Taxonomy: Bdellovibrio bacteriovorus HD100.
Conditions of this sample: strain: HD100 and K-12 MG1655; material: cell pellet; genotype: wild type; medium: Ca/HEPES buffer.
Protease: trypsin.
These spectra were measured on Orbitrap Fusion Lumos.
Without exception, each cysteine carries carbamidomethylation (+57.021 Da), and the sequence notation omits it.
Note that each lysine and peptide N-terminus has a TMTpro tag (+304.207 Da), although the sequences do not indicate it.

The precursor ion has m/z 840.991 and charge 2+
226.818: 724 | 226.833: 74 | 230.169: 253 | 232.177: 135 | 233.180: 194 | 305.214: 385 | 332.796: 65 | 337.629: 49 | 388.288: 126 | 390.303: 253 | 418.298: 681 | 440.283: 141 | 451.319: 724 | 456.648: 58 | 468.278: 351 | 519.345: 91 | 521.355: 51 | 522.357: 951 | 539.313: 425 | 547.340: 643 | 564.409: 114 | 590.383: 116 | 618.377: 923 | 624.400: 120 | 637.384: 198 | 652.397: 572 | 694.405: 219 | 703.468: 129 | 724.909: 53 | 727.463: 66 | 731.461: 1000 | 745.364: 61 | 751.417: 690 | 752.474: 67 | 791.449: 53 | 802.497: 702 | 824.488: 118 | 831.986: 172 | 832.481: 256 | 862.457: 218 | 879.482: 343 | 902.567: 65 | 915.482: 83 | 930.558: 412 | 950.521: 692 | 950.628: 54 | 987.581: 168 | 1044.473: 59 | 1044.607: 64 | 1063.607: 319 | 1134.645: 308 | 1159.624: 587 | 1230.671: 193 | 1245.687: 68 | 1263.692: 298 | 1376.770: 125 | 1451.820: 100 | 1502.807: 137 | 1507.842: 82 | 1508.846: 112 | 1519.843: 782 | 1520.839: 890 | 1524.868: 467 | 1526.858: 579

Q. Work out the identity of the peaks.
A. 451.319 [y1 +K]; 522.357 [y2 +A]; 637.384 [y3 +D]; 694.405 [y4 +G]; 879.482 [y6 +QG]; 950.521 [y7 +A]; 1063.607 [y8 +L]; 1134.645 [y9 +A]; 1263.692 [y10 +E]; 418.298 [b1 +L]; 547.340 [b2 +E]; 618.377 [b3 +A]; 731.461 [b4 +L]; 802.497 [b5 +A]; 930.558 [b6 +Q]; 987.581 [b7 +G]; 1044.607 [b8 +G]; 1159.624 [b9 +D]; 1230.671 [b10 +A]; 862.457 [y6-NH3]; 390.303 [a1]; 519.345 [a2]; 590.383 [a3]; 703.468 [a4]; 902.567 [a6]; 831.986 [precursor-H2O++]; 832.481 [precursor-NH3++]; 305.214 [cleaved tag]

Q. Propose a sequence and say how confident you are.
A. LEALAQGGDAK
Confidence: very strong
Not ruled out: n/a

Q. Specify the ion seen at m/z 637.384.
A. m/z: 637.384 | Ion: y3 | Description: the last 3 residues (DAK), charge 1+

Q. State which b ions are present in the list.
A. b1, b2, b3, b4, b5, b6, b7, b8, b9 and b10.

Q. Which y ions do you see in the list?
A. y1, y2, y3, y4, y6, y7, y8, y9 and y10.

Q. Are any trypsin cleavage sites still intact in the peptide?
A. Zero missed sites.